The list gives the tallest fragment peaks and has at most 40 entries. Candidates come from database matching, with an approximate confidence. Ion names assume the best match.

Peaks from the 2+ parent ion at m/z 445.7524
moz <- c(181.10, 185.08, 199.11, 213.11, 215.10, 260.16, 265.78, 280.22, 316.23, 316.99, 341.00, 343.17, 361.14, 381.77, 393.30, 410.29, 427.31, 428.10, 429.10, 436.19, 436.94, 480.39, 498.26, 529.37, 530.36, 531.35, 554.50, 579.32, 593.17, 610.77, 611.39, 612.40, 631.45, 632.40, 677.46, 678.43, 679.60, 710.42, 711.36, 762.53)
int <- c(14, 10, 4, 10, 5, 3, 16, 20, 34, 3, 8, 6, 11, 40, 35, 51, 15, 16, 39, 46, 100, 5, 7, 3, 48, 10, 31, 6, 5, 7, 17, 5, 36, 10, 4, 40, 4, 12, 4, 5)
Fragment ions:
y1	181.10
y2	280.22
y3	393.30
y4	530.36
y4(2+)	265.78
y5	631.45
y5(2+)	316.23
y6	762.53
y6(2+)	381.77
y7(2+)	410.29
b3	260.16
b4	361.14
b5	498.26
b6	611.39
b7	710.42
b4-H2O	343.17
parent-H2O(2+)	436.94
y4 13C	531.35
b6 13C	612.40
y5 13C	632.40
b7 13C	711.36
Sequences that fit:
#1 AGMTHIVR(+6.02) | confident
Matched intensity: 65%
Bond coverage: 7 of 7
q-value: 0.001
From protein: Large ribosomal subunit protein uL3 (RPL3, P39023)
Protein positions: 51-58
Precursor neutral mass: 889.490 Da
Order taken from the database: none

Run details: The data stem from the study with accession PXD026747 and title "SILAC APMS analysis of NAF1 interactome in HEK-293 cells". Sample organism: Homo sapiens. Sample conditions: strain: Flp-In T-REx 293; material: cells; time: 3 h induction. For digestion, trypsin was used. Instrument: LTQ Orbitrap Elite. Fragment tolerance: 0.5 m/z.